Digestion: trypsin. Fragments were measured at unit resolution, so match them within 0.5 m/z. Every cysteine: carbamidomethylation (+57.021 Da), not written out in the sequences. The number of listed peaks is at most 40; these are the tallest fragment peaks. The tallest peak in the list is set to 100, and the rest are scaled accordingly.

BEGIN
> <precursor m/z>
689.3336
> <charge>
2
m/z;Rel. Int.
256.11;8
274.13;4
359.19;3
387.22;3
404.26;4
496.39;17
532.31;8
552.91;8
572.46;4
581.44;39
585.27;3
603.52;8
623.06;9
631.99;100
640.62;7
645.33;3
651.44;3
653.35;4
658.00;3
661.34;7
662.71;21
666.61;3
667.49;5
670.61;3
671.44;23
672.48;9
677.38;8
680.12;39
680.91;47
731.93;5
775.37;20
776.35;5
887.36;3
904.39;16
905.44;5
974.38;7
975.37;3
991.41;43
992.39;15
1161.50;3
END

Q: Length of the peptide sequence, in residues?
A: The peptide is 12 residues long.

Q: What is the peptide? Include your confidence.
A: DTGLSENEQTKR
Confidence in the match: 99%
Runners-up: n/a

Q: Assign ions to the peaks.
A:
- 256.11: b3-H2O
- 274.13: b3
- 359.19: a4
- 404.26: y3
- 496.39: y8++
- 532.31: y4
- 552.91: y9++
- 581.44: y10++
- 585.27: b6-H2O
- 623.06: y11-H2O++
- 631.99: y11++
- 661.34: y5
- 680.12: p-H2O++
- 775.37: y6
- 776.35: y6 M+1
- 887.36: y7-NH3
- 904.39: y7
- 905.44: y7 M+1
- 974.38: b9
- 975.37: b9 M+1
- 991.41: y8
- 992.39: y8 M+1
- 1161.50: y10

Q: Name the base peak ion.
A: The signal at m/z 631.99 is annotated y11++: the last 11 residues (TGLSENEQTKR), charge 2+.

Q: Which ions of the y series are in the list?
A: y3, y4, y5, y6, y7, y8, y9, y10 and y11.